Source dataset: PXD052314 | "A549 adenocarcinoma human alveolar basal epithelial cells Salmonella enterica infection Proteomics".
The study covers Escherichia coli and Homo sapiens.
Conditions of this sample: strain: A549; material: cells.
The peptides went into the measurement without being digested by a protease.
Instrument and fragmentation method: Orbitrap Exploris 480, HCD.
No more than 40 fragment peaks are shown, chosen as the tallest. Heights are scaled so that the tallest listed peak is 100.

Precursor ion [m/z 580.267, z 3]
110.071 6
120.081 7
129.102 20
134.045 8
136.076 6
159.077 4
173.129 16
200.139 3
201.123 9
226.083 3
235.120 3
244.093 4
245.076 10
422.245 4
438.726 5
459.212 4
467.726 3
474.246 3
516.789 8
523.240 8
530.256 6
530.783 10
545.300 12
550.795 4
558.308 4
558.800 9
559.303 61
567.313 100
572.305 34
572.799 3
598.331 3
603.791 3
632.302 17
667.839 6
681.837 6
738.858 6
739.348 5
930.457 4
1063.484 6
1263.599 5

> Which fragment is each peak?
134.05 -> y1+; 201.12 -> b2+; 572.31 -> b6+; 530.26 -> b10++; 603.79 -> b11++; 1263.60 -> b12+; 632.30 -> b12++; 681.84 -> b13++; 738.86 -> b14++; 245.08 -> y2-H2O+; 173.13 -> a2+; 120.08 -> immonium F

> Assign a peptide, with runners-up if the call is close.
SLAKGDRSEDFGVNED (0.99)

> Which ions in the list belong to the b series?
b2, b6, b10, b11, b12, b13 and b14.

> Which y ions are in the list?
y1.

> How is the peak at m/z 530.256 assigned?
The peak at m/z 530.256 is b10++: the first 10 residues (SLAKGDRSED), charge 2+.

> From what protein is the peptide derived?
Annexin A1 (ANXA1, P04083, Homo sapiens), residues 182 to 197.